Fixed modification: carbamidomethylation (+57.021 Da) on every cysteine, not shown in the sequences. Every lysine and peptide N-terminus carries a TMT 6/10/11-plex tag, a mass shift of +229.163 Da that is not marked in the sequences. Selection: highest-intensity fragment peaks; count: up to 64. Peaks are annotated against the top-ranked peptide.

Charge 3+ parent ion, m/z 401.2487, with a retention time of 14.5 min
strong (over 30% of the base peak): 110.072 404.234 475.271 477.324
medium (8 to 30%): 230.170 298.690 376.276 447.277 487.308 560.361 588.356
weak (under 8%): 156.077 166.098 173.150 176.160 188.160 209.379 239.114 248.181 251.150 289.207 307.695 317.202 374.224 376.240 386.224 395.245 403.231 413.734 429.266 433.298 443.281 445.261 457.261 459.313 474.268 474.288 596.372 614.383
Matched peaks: 376.28 -> y1 | 477.32 -> y2 | 614.38 -> y3 | 307.70 -> y3^2+ | 317.20 -> b1 | 404.23 -> b2 | 475.27 -> b3 | 588.36 -> b4 | 413.73 -> b6^2+ | 459.31 -> y2-H2O | 596.37 -> y3-H2O | 298.69 -> y3-H2O^2+ | 386.22 -> b2-H2O | 457.26 -> b3-H2O | 289.21 -> a1 | 376.24 -> a2 | 447.28 -> a3 | 560.36 -> a4 | 395.25 -> p-H2O^3+ | 239.11 -> int HT | 251.15 -> int LH | 110.07 -> immonium H | 230.17 -> intact tag
Possible sequences:
1. SSALHTK: confident, 99%
Formula: C47[13C]8H94N12[15N]2O15
Calculated monoisotopic mass: 1200.7232 Da
Error: +0.9 ppm
Matched intensity: 92%
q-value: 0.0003
Protein match: Hexokinase HKDC1 (HKDC1, Q2TB90)
Location: 325-331

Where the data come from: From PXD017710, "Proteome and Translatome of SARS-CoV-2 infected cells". Organism: Homo sapiens. Sample details: run type: fraction series; material: cells; fraction: 8. For digestion, trypsin was used. The instrument was Q Exactive HF, and the fragmentation method was HCD.